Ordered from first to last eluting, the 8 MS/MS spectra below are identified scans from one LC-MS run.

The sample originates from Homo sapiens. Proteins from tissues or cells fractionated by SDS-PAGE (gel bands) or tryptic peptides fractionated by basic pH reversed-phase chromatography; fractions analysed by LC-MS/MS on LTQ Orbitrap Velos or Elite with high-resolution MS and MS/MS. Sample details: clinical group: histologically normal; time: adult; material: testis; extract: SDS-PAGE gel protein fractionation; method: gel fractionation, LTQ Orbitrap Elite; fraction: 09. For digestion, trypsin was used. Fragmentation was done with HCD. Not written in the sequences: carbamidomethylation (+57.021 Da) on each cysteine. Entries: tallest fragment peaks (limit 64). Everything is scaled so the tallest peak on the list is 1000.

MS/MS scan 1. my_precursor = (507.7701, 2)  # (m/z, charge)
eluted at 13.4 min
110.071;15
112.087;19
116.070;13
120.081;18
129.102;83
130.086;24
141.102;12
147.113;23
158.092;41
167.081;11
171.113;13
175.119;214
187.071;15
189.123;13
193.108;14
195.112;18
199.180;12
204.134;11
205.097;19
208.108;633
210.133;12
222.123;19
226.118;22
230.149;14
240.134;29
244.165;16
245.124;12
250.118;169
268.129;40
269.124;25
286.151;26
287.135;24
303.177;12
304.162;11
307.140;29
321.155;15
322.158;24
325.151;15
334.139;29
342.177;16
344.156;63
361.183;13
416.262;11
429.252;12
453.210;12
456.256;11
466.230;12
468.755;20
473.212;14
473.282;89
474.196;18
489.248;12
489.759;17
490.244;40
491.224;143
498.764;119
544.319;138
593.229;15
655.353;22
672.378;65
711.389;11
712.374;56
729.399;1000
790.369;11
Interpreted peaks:
mz,ion
175.119,y1
303.177,y2
416.262,y3
473.282,y4
544.319,y5
672.378,y6
729.399,y7
429.252,y8++
158.092,y1-NH3
286.151,y2-NH3
456.256,y4-NH3
655.353,y6-NH3
268.129,b2-H2O
325.151,b3-H2O
453.210,b4-H2O
498.764,precursor-H2O++
171.113,internal-GL
112.087,immonium R-NH3
Suggested sequence: (+42.01)-DKGQAGLQR [0.99]
PTMs: acetylation on the N-terminus | Calculated mass: 1013.5254 Da | Mass error: +0.2 ppm | Measured neutral mass: 1013.526 Da

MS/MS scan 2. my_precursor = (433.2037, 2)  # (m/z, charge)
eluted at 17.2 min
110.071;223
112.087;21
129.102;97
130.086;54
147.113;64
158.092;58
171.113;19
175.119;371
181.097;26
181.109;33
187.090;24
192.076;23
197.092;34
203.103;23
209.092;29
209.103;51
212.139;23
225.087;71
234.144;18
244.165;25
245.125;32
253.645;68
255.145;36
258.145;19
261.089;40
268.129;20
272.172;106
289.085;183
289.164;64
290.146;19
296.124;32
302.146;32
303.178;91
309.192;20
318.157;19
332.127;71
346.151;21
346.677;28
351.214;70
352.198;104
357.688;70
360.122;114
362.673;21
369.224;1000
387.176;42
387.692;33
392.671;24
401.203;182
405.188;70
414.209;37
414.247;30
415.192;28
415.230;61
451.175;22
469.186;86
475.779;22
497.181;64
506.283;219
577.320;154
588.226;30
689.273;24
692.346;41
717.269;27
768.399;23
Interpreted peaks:
mz,ion
175.119,y1
272.172,y2
369.224,y3
506.283,y4
253.645,y4++
577.320,y5
289.164,y5++
692.346,y6
346.677,y6++
289.085,b2
360.122,b3
497.181,b4
346.151,b6++
158.092,y1-NH3
255.145,y2-NH3
351.214,y3-H2O
352.198,y3-NH3
261.089,a2
332.127,a3
469.186,a4
181.109,internal-AH-CO
209.103,internal-AH
110.071,immonium H
112.087,immonium R-NH3
Suggested sequence: (+42.01)-MDAHPPR [0.99]
PTMs: acetylation on the N-terminus | Calculated mass: 864.3912 Da | Mass error: +1.9 ppm | Taxon: Homo sapiens | Measured neutral mass: 864.393 Da

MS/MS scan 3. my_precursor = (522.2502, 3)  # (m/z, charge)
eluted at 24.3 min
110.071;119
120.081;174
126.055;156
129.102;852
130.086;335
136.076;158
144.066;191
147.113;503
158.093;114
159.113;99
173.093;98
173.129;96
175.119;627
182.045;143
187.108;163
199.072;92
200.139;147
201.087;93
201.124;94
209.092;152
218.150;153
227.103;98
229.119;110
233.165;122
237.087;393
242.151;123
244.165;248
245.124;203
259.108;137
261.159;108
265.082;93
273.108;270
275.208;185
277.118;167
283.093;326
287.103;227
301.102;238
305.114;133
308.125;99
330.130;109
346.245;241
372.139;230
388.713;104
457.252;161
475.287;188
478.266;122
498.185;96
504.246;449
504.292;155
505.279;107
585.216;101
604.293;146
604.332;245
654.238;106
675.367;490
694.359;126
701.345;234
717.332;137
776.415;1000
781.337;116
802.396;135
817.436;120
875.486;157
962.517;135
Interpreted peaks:
mz,ion
147.113,y1
275.208,y2
346.245,y3
475.287,y4
604.332,y5
675.367,y6
776.415,y7
388.713,y7++
875.486,y8
962.517,y9
301.102,b2
372.139,b3
129.102,y1-H2O
130.086,y1-NH3
283.093,b2-H2O
498.185,b5-H2O
585.216,b6-H2O
144.066,a1
273.108,a2
330.130,internal-AEE
Suggested sequence: (+42.01)-EEASGSSVTAEEAKK [0.99]
PTMs: acetylation on the N-terminus | Calculated mass: 1563.7264 Da | Mass error: +1.5 ppm | Taxon: Homo sapiens | Measured neutral mass: 1563.729 Da

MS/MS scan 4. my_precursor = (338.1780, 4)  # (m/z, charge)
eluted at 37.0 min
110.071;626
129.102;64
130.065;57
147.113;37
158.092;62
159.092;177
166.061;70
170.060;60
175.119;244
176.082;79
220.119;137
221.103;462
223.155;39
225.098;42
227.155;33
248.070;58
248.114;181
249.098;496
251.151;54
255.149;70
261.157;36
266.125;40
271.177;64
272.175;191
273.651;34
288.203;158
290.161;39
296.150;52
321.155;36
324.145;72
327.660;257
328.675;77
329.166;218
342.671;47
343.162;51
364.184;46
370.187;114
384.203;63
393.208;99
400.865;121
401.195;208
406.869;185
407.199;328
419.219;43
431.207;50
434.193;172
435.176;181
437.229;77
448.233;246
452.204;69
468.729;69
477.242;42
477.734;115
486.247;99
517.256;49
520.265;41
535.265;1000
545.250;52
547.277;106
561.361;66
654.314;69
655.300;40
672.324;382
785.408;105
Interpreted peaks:
mz,ion
175.119,y1
288.203,y2
448.233,y3
535.265,y4
672.324,y5
785.408,y6
393.208,y6++
486.247,y7++
370.187,y8+++
158.092,y1-NH3
271.177,y2-NH3
431.207,y3-NH3
517.256,y4-H2O
654.314,y5-H2O
655.300,y5-NH3
327.660,y5-H2O++
384.203,y6-H2O++
477.242,y7-H2O++
477.734,y7-NH3++
547.277,b4-H2O
223.155,internal-IH-CO
225.098,internal-HS
248.070,internal-SC
251.151,internal-IH
266.125,internal-QH
296.150,internal-HW-CO
324.145,internal-HW
437.229,internal-HWI
452.204,internal-QHW
110.071,immonium H
159.092,immonium W
Suggested sequence: LQHWIHSCLR [0.99]
PTMs: only the fixed ones | Calculated mass: 1348.6823 Da | Mass error: +0.5 ppm | Taxon: Homo sapiens | Measured neutral mass: 1348.683 Da

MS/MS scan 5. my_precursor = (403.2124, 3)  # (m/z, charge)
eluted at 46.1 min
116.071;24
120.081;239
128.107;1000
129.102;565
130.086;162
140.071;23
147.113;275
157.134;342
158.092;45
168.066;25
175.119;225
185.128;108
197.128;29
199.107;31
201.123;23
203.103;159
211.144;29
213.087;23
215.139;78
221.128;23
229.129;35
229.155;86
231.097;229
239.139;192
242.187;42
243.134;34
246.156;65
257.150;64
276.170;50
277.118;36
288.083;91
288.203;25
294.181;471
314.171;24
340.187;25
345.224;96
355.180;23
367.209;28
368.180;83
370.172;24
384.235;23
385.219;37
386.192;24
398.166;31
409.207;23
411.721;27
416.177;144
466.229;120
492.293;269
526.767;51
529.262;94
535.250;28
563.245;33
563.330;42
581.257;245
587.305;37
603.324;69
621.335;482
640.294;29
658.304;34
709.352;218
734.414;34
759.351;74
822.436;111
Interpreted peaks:
mz,ion
147.113,y1
294.181,y2
409.207,y3
466.229,y4
581.257,y5
709.352,y6
355.180,y6++
822.436,y7
411.721,y7++
526.767,y9++
257.150,b2
386.192,b3
129.102,y1-H2O
130.086,y1-NH3
276.170,y2-H2O
563.245,y5-H2O
239.139,b2-H2O
368.180,b3-H2O
128.107,a1
229.155,a2
203.103,internal-TE-CO
213.087,internal-TE-H2O
215.139,internal-EI-CO
231.097,internal-TE
242.187,internal-IK
243.134,internal-EI
288.083,internal-DGD
416.177,internal-KDGD
120.081,immonium F
Suggested sequence: (+42.01)-ITEIKDGDFK [0.99]
PTMs: acetylation on the N-terminus | Calculated mass: 1206.6132 Da | Mass error: +1.8 ppm | Taxon: Homo sapiens | Measured neutral mass: 1206.615 Da

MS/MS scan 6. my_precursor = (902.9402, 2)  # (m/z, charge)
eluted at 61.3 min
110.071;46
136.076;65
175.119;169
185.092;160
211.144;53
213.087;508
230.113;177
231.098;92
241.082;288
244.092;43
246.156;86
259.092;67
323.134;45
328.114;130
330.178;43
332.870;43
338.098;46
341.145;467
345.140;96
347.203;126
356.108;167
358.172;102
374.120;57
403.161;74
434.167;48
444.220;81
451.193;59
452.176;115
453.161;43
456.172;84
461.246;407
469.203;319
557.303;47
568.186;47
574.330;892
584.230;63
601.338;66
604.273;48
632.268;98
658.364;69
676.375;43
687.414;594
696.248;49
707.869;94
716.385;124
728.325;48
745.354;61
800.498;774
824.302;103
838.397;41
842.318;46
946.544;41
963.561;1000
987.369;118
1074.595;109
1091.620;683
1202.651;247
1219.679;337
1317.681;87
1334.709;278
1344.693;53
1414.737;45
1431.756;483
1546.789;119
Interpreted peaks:
mz,ion
175.119,y1
246.156,y2
347.203,y3
461.246,y4
574.330,y5
687.414,y6
800.498,y7
963.561,y8
1091.620,y9
1219.679,y10
1334.709,y11
1431.756,y12
716.385,y12++
1546.789,y13
259.092,b2
374.120,b3
842.318,b7
330.178,y3-NH3
444.220,y4-NH3
557.303,y5-NH3
1074.595,y9-NH3
1202.651,y10-NH3
601.338,y10-H2O++
1317.681,y11-NH3
1414.737,y12-NH3
707.869,y12-NH3++
241.082,b2-H2O
356.108,b3-H2O
453.161,b4-H2O
568.186,b5-H2O
696.248,b6-H2O
824.302,b7-H2O
987.369,b8-H2O
231.098,a2
185.092,internal-DP-CO
213.087,internal-DP
244.092,internal-DQ
328.114,internal-DPD
341.145,internal-PDQ
456.172,internal-DPDQ
469.203,internal-PDQQ
632.268,internal-PDQQY
745.354,internal-PDQQYL
136.076,immonium Y
Suggested sequence: (+42.01)-SEDPDQQYLILNTAR [0.99]
PTMs: acetylation on the N-terminus | Calculated mass: 1803.8639 Da | Mass error: +1.1 ppm | Taxon: Homo sapiens | Measured neutral mass: 1803.866 Da

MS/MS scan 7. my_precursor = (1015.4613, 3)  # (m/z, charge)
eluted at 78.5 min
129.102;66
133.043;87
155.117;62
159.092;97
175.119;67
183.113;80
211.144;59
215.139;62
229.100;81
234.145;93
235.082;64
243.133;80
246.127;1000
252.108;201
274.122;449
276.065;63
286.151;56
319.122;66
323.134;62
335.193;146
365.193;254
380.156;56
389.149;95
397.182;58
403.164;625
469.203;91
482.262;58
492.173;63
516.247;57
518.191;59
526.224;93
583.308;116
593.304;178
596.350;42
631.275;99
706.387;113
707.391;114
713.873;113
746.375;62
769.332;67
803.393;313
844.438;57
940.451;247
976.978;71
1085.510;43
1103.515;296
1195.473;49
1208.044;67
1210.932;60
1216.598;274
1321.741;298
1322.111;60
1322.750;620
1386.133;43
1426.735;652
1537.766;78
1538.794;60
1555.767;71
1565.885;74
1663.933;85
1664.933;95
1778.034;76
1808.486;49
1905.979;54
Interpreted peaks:
mz,ion
234.145,y2
335.193,y3
482.262,y4
583.308,y5
746.375,y6
803.393,y7
940.451,y8
1103.515,y9
1216.598,y10
1426.735,y12
713.873,y12++
1555.767,y13
274.122,b2
403.164,b3
516.247,b4
631.275,b5
129.102,y1-H2O
159.092,y3-H2O++
1085.510,y9-H2O
1537.766,y13-H2O
133.043,a1
246.127,a2
211.144,internal-PI
215.139,internal-LE-CO
243.133,internal-LE
276.065,internal-DC
389.149,internal-LDC
397.182,internal-GPNQ
469.203,internal-PNQE
518.191,internal-ELDC
Suggested sequence: CLELDCWDGPNQEPIIYHGYTFTSK isolated at M+1 [0.85] or other [0.15]
PTMs: only the fixed ones | Calculated mass: 3042.3528 Da | Taxon: Homo sapiens | Measured neutral mass: 3043.362 Da (M+1 peak)

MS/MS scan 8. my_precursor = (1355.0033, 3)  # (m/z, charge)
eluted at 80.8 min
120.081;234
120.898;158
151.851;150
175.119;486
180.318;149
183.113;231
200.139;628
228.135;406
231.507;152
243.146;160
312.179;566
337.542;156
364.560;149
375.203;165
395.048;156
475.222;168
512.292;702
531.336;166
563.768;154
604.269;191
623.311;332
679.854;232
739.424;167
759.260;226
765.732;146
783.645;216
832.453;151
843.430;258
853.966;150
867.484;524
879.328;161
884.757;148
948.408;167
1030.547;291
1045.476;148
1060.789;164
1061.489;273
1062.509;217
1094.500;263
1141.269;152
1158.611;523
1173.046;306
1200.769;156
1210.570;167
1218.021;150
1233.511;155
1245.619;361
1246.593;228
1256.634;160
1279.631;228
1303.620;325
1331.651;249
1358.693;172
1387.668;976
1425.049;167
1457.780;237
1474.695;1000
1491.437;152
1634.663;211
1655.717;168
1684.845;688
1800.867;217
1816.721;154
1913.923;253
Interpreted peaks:
mz,ion
175.119,y1
312.179,y2
512.292,y4
739.424,y6
867.484,y7
1030.547,y8
1158.611,y9
1387.668,y12
1474.695,y13
1684.845,y15
1913.923,y17
1173.046,y22++
1246.593,y23++
228.135,b2
375.203,b3
1061.489,b9
1245.619,b11
623.311,b11++
1358.693,b12
679.854,b12++
1457.780,b13
200.139,a2
243.146,internal-NK
120.081,immonium F
Suggested sequence: QVFAENKDEIALVLFGTDGTDNPLSGGDQYQNITVHR isolated at M+1 [0.90]
PTMs: none | Calculated mass: 4060.9767 Da | Taxon: Homo sapiens | Measured neutral mass: 4061.988 Da (M+1 peak)